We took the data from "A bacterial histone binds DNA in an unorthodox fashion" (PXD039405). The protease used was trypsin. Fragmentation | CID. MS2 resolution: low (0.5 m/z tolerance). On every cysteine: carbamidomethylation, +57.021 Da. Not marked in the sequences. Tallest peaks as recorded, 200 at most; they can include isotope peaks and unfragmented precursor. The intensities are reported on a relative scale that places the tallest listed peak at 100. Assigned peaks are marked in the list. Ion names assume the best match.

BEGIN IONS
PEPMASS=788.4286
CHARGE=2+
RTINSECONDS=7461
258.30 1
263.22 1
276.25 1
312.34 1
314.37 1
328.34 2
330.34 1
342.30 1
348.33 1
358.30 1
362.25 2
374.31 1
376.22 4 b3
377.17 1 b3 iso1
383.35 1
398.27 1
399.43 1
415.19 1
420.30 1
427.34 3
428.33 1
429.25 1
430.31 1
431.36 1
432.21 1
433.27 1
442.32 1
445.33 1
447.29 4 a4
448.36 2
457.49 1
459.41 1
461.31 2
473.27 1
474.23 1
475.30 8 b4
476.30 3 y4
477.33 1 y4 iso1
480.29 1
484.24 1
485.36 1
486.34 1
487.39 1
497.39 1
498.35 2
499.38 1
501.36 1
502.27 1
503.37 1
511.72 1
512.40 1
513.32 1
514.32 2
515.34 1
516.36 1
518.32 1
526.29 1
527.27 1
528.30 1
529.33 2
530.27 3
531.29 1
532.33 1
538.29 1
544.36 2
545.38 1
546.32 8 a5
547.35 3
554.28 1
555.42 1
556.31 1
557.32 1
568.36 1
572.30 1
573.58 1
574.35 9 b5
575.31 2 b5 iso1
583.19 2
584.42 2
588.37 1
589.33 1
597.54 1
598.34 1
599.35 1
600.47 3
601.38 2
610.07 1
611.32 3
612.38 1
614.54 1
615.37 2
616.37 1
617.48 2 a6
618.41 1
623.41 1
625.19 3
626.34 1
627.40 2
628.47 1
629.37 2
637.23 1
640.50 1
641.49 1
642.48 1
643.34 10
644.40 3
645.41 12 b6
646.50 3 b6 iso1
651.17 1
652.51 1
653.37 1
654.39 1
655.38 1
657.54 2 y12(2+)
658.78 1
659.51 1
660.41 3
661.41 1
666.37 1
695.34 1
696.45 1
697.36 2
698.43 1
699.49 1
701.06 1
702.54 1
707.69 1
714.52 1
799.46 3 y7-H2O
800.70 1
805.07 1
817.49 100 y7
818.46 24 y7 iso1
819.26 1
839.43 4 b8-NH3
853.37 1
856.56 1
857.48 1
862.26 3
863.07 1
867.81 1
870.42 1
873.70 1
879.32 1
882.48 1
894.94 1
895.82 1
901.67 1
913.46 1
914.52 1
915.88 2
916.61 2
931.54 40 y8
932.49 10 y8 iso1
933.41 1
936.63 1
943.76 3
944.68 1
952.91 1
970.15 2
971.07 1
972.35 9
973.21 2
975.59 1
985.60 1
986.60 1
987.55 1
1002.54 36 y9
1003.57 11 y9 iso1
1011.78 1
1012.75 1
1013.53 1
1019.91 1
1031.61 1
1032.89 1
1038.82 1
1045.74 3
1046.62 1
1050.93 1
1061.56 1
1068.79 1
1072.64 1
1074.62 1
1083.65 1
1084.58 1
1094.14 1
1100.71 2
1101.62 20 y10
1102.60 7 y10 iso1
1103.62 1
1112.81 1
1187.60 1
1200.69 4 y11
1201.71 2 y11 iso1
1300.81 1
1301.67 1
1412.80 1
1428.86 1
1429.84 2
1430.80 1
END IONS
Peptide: FDIVVANPPFSLEK
Reliability: very high
Calculated monoisotopic mass: 1574.8344 Da
Explained intensity: 63%
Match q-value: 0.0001
Species: Bdellovibrio bacteriovorus
Observed mass: 1574.843 Da